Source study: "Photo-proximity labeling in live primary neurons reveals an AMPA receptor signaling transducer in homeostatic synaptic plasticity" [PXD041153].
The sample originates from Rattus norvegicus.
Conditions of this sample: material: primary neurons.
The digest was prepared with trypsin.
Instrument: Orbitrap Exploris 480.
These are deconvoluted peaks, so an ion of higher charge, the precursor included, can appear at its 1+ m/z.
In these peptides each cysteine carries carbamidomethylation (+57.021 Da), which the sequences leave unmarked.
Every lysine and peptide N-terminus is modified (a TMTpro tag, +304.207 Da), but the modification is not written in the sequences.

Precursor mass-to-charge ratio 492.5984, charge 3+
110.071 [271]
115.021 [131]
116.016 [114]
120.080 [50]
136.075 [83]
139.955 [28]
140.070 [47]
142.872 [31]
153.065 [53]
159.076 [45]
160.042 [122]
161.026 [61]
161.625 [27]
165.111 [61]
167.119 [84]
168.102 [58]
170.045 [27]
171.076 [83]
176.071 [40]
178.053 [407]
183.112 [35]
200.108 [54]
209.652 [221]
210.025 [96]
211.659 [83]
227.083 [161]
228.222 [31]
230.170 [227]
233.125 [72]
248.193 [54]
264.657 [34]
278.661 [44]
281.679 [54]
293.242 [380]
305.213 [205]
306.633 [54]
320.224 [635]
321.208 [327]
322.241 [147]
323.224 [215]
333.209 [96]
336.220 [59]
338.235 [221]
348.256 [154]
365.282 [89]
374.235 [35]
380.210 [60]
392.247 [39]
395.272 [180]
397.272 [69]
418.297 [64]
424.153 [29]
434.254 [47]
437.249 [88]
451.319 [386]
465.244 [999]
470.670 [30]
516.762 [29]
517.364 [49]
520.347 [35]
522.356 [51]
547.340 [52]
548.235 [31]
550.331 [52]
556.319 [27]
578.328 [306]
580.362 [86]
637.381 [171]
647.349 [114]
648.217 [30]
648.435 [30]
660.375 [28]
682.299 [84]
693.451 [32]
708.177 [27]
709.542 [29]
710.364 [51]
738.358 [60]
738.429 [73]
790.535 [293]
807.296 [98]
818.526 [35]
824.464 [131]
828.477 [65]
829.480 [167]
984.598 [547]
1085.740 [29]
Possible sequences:
1. CLCTGEK, probability 99%
PTMs: only the fixed ones
Monoisotopic mass: 1474.7769 Da
Precursor error: -2.4 ppm
Share of listed intensity explained: 24%
Cleavages seen: 6 of 6
Source protein: Peptidyl-prolyl cis-trans isomerase G (Ppig, O55035)
Protein positions: 42-48
Organism: Rattus norvegicus
Order not shown by the fragments: none
Labelled peaks: 465.24 (b(1)), 451.32 (y(1)), 578.33 (b(2)), 305.21 (cleaved tag), 637.38 (y(3)), 437.25 (a(1)), 580.36 (y(2)), 738.43 (y(4)), 738.36 (b(3)), 281.68 (y(2)-H2O^2), 550.33 (a(2)), 710.36 (a(3))